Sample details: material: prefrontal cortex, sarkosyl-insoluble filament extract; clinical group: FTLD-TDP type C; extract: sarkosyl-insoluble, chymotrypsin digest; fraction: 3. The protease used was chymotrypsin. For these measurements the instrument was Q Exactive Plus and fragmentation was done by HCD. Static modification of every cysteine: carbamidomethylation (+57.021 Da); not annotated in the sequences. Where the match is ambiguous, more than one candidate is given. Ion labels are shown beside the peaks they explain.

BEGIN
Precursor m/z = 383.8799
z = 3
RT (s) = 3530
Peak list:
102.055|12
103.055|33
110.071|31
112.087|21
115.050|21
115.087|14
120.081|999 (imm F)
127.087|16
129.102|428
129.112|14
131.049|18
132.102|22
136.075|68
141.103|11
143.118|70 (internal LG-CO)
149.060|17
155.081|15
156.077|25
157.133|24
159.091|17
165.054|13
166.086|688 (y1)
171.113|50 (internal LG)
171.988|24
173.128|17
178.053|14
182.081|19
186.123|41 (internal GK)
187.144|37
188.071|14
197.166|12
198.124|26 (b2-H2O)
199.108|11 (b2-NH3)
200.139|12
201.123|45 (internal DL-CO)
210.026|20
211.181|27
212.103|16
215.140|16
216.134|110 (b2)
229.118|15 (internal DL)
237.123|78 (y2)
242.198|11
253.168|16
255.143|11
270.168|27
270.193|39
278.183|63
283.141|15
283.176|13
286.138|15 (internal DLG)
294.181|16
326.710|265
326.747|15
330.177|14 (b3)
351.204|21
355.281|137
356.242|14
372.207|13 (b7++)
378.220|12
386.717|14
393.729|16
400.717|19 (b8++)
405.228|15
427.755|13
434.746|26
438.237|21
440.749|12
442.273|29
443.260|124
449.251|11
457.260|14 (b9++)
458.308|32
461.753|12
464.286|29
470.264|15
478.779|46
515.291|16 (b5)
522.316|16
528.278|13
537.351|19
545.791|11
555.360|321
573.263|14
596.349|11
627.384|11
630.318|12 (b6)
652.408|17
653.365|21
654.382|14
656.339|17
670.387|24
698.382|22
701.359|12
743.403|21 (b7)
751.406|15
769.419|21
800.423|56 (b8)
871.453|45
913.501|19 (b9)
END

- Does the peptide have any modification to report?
  None to report.

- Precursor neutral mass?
  Taking the proton mass 1.00728 off the m/z and then multiplying by 3 gives 1148.618 Da.

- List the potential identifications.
    SKNGKDLGLAF (confidence 99%)

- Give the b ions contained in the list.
  b2, b3, b5, b6, b7, b8 and b9.

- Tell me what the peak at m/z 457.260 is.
  m/z 457.260 is identified as b9++, representing the first 9 residues (SKNGKDLGL), charge 2+.

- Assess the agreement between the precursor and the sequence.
  Error -1.0 ppm vs. calculated m/z 383.8803.